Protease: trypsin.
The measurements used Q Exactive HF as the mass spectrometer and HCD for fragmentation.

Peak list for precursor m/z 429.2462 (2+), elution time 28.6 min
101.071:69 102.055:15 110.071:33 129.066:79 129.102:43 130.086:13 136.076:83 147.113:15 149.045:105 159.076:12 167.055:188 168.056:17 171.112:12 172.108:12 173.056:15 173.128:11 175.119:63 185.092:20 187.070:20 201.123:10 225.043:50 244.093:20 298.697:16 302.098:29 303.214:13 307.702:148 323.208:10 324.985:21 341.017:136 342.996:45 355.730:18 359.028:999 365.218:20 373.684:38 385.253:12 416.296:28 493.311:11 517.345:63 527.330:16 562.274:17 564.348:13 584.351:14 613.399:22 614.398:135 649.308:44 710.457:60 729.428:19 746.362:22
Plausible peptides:
1. QDPLTKR 0.95
Mods: none
Molecular formula: C36H64N12O12
Calculated monoisotopic mass: 856.4767 Da
Share of listed intensity explained: 20%
Bond coverage: 5 of 6
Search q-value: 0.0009
Precursor neutral mass: 856.478 Da
Annotated peaks: a1 = 101.071 | y1 = 175.119 | b2 = 244.093 | y5-H2O++ = 298.697 | y2 = 303.214 | y5++ = 307.702 | y6++ = 365.218 | y4 = 517.345 | y5 = 614.398 | y6 = 729.428